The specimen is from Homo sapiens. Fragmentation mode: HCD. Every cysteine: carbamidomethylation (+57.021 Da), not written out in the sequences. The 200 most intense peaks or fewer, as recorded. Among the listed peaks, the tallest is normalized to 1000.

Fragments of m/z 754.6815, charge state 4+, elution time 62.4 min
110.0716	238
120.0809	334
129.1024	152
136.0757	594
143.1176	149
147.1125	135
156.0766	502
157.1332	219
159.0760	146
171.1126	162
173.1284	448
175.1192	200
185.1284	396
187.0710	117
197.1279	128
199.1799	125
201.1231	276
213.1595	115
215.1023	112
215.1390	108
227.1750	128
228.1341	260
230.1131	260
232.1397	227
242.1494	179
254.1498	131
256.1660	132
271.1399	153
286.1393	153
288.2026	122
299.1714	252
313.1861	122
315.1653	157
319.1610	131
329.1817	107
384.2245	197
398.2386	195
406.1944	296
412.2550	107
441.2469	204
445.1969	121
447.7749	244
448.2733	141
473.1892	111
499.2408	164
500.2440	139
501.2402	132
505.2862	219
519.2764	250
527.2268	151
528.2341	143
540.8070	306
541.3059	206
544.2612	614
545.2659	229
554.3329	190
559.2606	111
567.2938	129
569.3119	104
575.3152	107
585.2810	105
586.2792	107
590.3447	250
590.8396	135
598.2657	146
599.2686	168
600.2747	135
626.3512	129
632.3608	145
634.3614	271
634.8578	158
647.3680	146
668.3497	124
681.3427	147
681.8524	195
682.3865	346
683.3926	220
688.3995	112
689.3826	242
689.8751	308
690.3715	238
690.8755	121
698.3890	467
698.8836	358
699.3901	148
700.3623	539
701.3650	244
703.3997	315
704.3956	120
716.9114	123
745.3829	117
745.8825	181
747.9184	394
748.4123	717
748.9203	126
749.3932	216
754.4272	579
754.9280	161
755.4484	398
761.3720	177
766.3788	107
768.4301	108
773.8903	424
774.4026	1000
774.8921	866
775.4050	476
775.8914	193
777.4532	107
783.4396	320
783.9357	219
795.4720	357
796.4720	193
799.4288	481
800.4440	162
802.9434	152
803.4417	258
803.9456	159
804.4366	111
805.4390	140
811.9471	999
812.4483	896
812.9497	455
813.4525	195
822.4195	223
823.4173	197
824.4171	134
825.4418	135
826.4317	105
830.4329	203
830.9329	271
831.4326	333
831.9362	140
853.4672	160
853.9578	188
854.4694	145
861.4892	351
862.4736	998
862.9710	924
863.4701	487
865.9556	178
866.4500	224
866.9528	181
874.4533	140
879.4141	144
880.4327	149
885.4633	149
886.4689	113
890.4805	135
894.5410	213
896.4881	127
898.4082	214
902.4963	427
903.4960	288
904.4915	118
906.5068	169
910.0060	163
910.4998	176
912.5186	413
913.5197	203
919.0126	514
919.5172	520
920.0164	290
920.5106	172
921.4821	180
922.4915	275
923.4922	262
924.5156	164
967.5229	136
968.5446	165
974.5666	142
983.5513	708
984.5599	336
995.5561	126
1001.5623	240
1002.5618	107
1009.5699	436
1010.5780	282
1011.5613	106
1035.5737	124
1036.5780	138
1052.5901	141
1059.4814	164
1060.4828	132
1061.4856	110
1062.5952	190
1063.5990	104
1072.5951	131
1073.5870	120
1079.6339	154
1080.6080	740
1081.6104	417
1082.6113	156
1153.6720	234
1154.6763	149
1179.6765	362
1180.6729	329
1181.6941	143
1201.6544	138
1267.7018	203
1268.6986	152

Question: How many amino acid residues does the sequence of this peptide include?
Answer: Residues: 31.

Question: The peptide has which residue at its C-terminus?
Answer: Histidine, written H.

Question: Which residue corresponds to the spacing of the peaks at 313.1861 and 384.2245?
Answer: The gap equals 71.0384 and corresponds to alanine (A), which has a residue mass of 71.0371.

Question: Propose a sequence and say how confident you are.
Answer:
  LAAGAGLQLVDAVLTGAVQNGLALVRPPGHH (90%)

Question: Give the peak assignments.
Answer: 110.0716 -> imm(H); 143.1176 -> internal GL-CO; 156.0766 -> y_1+; 157.1332 -> a_2+; 159.0760 -> internal TG; 171.1126 -> internal GL; 185.1284 -> b_2+; 187.0710 -> internal DA; 197.1279 -> internal LT-H2O; 213.1595 -> internal LV; 215.1023 -> internal VD; 215.1390 -> internal LT; 228.1341 -> internal VQ; 230.1131 -> internal TGA; 242.1494 -> internal LQ; 256.1660 -> b_3+; 271.1399 -> internal AAGA; 286.1393 -> internal VDA; 299.1714 -> internal GLQ; 313.1861 -> b_4+; 329.1817 -> internal TGAV; 384.2245 -> b_5+; 412.2550 -> internal GLQL; 441.2469 -> b_6+; 544.2612 -> y_5+; 545.2659 -> y_5+ M+1; 554.3329 -> b_7+; 575.3152 -> y_17+++; 634.3614 -> y_12++; 634.8578 -> y_12++ M+1; 682.3865 -> b_8+; 683.3926 -> b_8+ M+1; 689.8751 -> y_13-NH3++; 690.3715 -> y_13-NH3++ M+1; 690.8755 -> y_13-NH3++ M+2; 698.3890 -> y_13++; 700.3623 -> y_6+; 701.3650 -> y_6+ M+1; 747.9184 -> y_14++; 777.4532 -> b_9-H2O+; 783.4396 -> y_15++; 783.9357 -> y_15++ M+1; 795.4720 -> b_9+; 796.4720 -> b_9+ M+1; 799.4288 -> y_7+; 803.4417 -> y_16-NH3++; 803.9456 -> y_16-NH3++ M+1; 811.9471 -> y_16++; 812.4483 -> y_16++ M+1; 812.9497 -> y_16++ M+2; 813.4525 -> y_16++ M+3; 853.4672 -> y_17-H2O++; 853.9578 -> y_17-NH3++; 862.4736 -> y_17++; 862.9710 -> y_17++ M+1; 863.4701 -> y_17++ M+2; 894.5410 -> b_10+; 910.0060 -> y_18-H2O++; 910.4998 -> y_18-H2O++ M+1; 912.5186 -> y_8+; 913.5197 -> y_8+ M+1; 919.0126 -> y_18++; 919.5172 -> y_18++ M+1; 920.0164 -> y_18++ M+2; 920.5106 -> y_18++ M+3; 968.5446 -> y_19++; 983.5513 -> y_9+; 984.5599 -> y_9+ M+1; 995.5561 -> y_20-NH3++; 1009.5699 -> b_11+; 1010.5780 -> b_11+ M+1; 1052.5901 -> y_21-H2O++; 1062.5952 -> b_12-H2O+; 1063.5990 -> b_12-H2O+ M+1; 1080.6080 -> b_12+; 1081.6104 -> b_12+ M+1; 1082.6113 -> b_12+ M+2; 1153.6720 -> y_11+; 1154.6763 -> y_11+ M+1; 1179.6765 -> b_13+; 1180.6729 -> b_13+ M+1; 1267.7018 -> y_12+; 1268.6986 -> y_12+ M+1

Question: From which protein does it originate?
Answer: Polyamine deacetylase HDAC10 (HDAC10, Q969S8), residues 105 to 135.

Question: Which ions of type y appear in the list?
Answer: y1, y5, y6, y7, y8, y9, y11, y12, y13, y14, y15, y16, y17, y18 and y19.

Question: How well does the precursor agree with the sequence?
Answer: +6.3 ppm, based on a calculated m/z of 754.6767.

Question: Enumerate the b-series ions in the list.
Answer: b2, b3, b4, b5, b6, b7, b8, b9, b10, b11, b12 and b13.